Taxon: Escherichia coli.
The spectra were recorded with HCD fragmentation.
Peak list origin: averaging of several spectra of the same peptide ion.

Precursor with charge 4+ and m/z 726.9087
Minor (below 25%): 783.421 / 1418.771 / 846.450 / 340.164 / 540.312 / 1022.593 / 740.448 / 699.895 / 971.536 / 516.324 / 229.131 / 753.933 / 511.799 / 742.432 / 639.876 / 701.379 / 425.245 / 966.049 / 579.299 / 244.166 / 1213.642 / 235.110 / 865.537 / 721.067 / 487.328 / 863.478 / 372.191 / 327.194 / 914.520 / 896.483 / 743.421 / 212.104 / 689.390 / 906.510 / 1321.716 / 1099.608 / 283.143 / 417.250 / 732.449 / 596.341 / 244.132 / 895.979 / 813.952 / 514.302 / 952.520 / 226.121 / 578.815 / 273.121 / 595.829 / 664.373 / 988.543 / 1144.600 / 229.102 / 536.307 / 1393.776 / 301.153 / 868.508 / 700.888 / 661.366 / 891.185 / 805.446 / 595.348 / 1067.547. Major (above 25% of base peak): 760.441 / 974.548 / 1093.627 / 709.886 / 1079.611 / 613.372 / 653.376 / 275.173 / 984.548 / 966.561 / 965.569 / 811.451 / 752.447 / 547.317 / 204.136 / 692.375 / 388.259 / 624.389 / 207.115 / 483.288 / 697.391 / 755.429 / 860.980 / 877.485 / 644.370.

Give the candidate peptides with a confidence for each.
#1 YASTRLPGKPLVDIN[Deamidated]GKPMIVHVLER	near certain

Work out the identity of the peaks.
a2 (207.115) | b2 (235.110) | internal-N[Deamidated]GK (301.153) | y5++ (327.194) | y3 (417.250) | internal-PLVD (425.245) | b10++ (536.307) | y9++ (547.317) | y11++ (639.876) | y17+++ (644.370) | y5 (653.376) | a6 (664.373) | b6 (692.375) | y12++ (697.391) | b13++ (699.895) | y6 (752.447) | y13++ (753.933) | b15-NH3++ (805.446) | y14++ (811.451) | b15++ (813.952) | b8 (846.450) | y15++ (860.980) | y7 (865.537) | b17++ (906.510) | y25+++ (914.520) | y17++ (966.049) | b9 (974.548) | y9 (1093.627) | y12 (1393.776)